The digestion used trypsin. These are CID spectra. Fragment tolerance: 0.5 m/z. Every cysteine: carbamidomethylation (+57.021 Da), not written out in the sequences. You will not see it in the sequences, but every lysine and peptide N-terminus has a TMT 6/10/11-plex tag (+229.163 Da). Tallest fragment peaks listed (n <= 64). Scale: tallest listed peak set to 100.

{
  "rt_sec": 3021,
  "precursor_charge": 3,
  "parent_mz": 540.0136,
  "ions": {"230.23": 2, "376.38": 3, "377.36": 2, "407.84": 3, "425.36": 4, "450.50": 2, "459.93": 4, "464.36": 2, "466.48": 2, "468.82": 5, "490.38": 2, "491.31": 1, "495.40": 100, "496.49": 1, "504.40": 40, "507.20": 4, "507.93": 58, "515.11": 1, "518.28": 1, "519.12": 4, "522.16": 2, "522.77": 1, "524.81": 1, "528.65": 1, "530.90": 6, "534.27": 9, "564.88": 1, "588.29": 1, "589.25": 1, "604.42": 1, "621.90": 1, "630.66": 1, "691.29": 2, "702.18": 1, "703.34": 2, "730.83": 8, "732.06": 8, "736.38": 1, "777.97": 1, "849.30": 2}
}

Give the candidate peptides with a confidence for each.
KINLSNNK
Match confidence: 99%

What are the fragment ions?
y1 at 376.38 | b3 2+ at 407.84 | y6 2+ at 459.93 | y2 at 490.38 | y2 M+1 at 491.31 | b5 2+ at 507.93 | precursor-H2O 3+ at 534.27 | y4 at 691.29

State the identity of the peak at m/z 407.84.
The peak at m/z 407.84 belongs to b3 2+, i.e. the first 3 residues (KIN), charge 2+.